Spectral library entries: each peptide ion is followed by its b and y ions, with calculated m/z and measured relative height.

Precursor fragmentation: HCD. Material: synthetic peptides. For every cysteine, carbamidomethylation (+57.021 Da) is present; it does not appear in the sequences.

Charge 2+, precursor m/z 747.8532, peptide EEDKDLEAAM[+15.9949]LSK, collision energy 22
147.113 7 y1
234.145 17 y2
347.229 9 y3
494.264 6 y4
561.297 32 y10^2
565.301 8 y5
574.742 7 b10^2
617.241 25 b5
618.811 100 y11^2
636.339 29 y6
674.800 7 b12^2
683.332 20 y12^2
730.325 36 b6
765.381 29 y7
859.368 20 b7
878.465 26 y8
930.405 7 b8
993.492 58 y9
1001.442 10 b9
1148.478 10 b10

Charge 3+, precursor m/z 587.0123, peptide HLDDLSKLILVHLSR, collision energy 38
175.119 27 y1
251.150 65 b2
256.651 21 y4^2
262.151 11 y2
306.185 7 y5^2
362.727 4 y6^2
366.177 8 b3
375.235 21 y3
405.211 2 b7^2
419.269 3 y7^2
461.753 19 b8^2
475.811 2 y8^2
481.204 33 b4
512.294 60 y4
518.295 7 b9^2
539.858 3 y9^2
574.837 2 b10^2
583.374 3 y10^2
594.288 27 b5
611.362 68 y5
681.320 31 b6
697.430 2 y12^2
724.446 100 y6
754.943 4 y13^2
809.415 20 b7
837.531 68 y7
922.499 6 b8
950.615 34 y8
1035.583 3 b9
1078.709 6 y9
1165.742 5 y10

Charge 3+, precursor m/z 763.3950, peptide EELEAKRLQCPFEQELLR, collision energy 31
175.119 25 y1
259.092 73 b2
288.203 6 y2
372.177 13 b3
485.272 3 b8^2
501.219 5 b4
516.280 32 y8^2
530.330 13 y4
549.301 8 b9^2
572.256 3 b5
596.295 11 y9^2
629.316 6 b10^2
658.388 37 y5
700.351 2 b6
751.377 17 b12^2
787.431 39 y6
794.917 28 y12^2
815.898 4 b13^2
856.452 4 b7
858.964 38 y13^2
879.928 3 b14^2
894.483 100 y14^2
934.499 24 y7
944.449 5 b15^2
959.004 99 y15^2
969.536 3 b8
1015.546 77 y16^2
1031.552 73 y8
1080.068 7 y17^2
1097.595 6 b9
1191.583 15 y9
1257.626 2 b10
1319.641 3 y10
1432.725 2 y11

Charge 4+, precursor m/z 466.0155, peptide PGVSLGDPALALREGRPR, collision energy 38
155.081 45 b2
175.119 4 y1
243.151 12 y4^2
254.150 10 b3
272.172 8 y2
341.182 8 b4
356.553 2 y9^3
412.583 37 y11^3
450.925 2 y12^3
477.783 9 y8^2
485.294 4 y4
511.287 2 b6
534.325 21 y9^2
569.844 24 y10^2
614.337 2 y5
618.370 100 y11^2
675.884 4 y12^2
704.394 26 y13^2
760.936 6 y14^2
795.442 2 b16^2
804.452 11 y15^2